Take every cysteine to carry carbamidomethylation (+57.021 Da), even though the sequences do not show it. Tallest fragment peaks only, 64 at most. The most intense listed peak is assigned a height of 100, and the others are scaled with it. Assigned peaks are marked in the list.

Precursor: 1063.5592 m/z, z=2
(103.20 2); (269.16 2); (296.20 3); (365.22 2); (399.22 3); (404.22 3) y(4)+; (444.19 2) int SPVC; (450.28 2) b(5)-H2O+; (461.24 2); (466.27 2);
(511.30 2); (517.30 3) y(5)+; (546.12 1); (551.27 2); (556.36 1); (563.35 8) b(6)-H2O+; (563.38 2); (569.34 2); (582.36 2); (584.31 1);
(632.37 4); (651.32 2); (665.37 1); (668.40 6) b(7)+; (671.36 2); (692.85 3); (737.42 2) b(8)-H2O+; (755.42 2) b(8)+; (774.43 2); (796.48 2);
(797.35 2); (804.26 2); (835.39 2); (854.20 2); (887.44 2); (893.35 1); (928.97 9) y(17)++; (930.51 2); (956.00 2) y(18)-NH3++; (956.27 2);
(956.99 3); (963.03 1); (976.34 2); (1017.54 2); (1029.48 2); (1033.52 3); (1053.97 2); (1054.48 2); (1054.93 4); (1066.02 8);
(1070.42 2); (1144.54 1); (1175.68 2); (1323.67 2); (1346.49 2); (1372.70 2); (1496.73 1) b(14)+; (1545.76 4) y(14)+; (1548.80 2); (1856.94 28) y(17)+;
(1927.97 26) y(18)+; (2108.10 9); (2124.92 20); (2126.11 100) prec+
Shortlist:
  VVAPTISSPVCQEQLIEAGK	90%
Modifications: only the fixed ones
Molecular formula: C92H156N24O31S
Calculated mass: 2125.1089 Da
Error: -2.4 ppm
Intensity explained: 60%
Backbone bonds with an ion: 8 of 19
Residues the ladder does not order: P4-I6, P9-Q14, E17-K20

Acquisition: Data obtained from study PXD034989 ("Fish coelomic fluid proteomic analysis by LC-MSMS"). Enzyme: trypsin. The spectra were recorded on timsTOF Pro.